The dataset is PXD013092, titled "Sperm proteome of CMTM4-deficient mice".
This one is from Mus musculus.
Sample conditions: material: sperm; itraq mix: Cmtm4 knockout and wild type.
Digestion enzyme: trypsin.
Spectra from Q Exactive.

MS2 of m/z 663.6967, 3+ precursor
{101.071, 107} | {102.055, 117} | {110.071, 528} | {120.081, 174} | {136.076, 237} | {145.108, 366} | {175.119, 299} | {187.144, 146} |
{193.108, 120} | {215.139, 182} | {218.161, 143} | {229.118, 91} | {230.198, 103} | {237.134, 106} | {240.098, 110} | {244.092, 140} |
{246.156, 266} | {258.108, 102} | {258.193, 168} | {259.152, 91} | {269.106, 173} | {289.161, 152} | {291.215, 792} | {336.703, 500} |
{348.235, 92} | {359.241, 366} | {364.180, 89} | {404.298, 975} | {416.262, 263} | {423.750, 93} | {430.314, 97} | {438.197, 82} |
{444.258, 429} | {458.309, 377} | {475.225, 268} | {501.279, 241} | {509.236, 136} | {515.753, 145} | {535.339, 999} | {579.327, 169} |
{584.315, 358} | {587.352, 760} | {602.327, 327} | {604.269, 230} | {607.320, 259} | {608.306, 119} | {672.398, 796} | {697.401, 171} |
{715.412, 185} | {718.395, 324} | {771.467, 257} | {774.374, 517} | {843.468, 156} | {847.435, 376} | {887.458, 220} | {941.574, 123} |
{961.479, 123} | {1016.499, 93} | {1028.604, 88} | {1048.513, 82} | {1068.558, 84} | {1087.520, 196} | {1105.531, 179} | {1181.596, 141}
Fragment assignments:
102.06 immonium E
110.07 immonium H
145.11 whole tag
218.16 a1
229.12 int(VE)
237.13 int(VH)
244.09 int(EN)
246.16 b1
269.11 int(HM)
291.22 y1
336.70 y4++
359.24 b2
404.30 y2
430.31 a3
458.31 b3
535.34 y3
587.35 b4
672.40 y4
718.40 b5
771.47 y5
847.44 b6
941.57 y7
961.48 b7
1028.60 y8
1048.51 b8
1087.52 b9-H2O
1105.53 b9
Peptide call: [iTRAQ4plex]-TIVEMENSGLVHMLK[iTRAQ4plex]
Probability: 0.99
Alternative assignments: none found
Modified residues: an iTRAQ 4-plex tag on the N-terminus and an iTRAQ 4-plex tag on K15
Backbone bonds with an ion: 14 of 14
Residues whose order the peaks leave open: none